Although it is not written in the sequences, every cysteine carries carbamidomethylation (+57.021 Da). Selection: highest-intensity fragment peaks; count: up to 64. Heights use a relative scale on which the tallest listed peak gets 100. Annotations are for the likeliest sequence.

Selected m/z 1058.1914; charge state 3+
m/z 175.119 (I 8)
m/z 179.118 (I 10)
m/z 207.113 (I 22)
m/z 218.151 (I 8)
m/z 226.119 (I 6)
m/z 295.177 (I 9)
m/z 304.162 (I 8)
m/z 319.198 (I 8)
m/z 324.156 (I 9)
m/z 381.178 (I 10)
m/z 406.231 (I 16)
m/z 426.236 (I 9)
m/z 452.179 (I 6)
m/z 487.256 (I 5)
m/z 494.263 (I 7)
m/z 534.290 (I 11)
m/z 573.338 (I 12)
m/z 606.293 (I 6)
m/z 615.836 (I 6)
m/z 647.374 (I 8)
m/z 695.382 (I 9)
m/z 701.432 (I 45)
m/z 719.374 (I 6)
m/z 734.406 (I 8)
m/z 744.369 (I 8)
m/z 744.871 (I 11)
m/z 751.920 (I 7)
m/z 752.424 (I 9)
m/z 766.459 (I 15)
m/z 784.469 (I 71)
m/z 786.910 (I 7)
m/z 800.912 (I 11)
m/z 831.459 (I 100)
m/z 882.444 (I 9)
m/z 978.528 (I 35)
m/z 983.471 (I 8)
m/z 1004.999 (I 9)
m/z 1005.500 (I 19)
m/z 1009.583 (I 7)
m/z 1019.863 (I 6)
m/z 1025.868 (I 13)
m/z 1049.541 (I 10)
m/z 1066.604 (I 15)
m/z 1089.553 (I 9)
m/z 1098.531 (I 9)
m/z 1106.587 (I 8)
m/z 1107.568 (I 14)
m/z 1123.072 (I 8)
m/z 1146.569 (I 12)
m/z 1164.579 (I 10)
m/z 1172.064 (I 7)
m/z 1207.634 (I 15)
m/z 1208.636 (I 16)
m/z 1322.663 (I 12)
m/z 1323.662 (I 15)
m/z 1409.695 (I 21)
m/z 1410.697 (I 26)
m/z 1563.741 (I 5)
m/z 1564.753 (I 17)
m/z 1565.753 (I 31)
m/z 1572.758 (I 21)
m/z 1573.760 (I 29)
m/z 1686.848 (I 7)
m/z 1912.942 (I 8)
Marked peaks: y_8+ at 831.459; b_7-H3PO4+ at 784.469; b_6+ at 701.432; y_9+ at 978.528; y_14+ isotope at 1573.760; y_13+ isotope at 1410.697; y_13+ at 1409.695; y_14+ at 1572.758; y_18++ isotope at 1005.500; y_11+ isotope at 1208.636; y_4+ at 406.231; y_12+ isotope at 1323.662; b_10-H3PO4+ at 1066.604; y_11+ at 1207.634; b_9+ at 1107.568; b_10-H2O+ at 1146.569; y_12+ at 1322.663; b_5+ at 573.338; y_5+ at 534.290; b_14++ at 800.912; b_13++ isotope at 744.871; int. GPPE at 381.178; b_10+ at 1164.579; int. PSLQ at 426.236; b_7+ at 882.444; b_14-H3PO4++ isotope at 752.424; int. PPE at 324.156; b_9-H2O+ at 1089.553; b_13-H3PO4++ at 695.382; y_18++ at 1004.999; y_7+ at 734.406; b_17++ at 983.471; y_2+ at 218.151; y_6+ at 647.374; y_3+ at 319.198; b_13++ at 744.369; y_10+ at 1106.587; b_14-H3PO4++ at 751.920; b_9-H3PO4+ at 1009.583; int. PQ at 226.119; int. PQGPPE at 606.293
Top candidate: LTTTRKT[Phospho]PQGPPEIYSDTQFPSLQSTAK (confidence 90%)
Formula: C136H219N36O49P
Calculated mass: 3171.5489 Da
Share of listed intensity explained: 75%
Backbone bonds with an ion: 19 of 27
Neutral mass: 3171.552 Da

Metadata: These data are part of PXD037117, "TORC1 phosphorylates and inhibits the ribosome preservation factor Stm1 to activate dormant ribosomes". Species listed for the study: Saccharomyces cerevisiae and Homo sapiens. The study asks how TORC1 controls dormant ribosomes held by the preservation factor Stm1 under rapamycin or nitrogen starvation, and whether TORC1 phosphorylates Stm1 on re-feeding; the mammalian ortholog SERBP1 is also studied. Acquisition instrument: Orbitrap Fusion Lumos.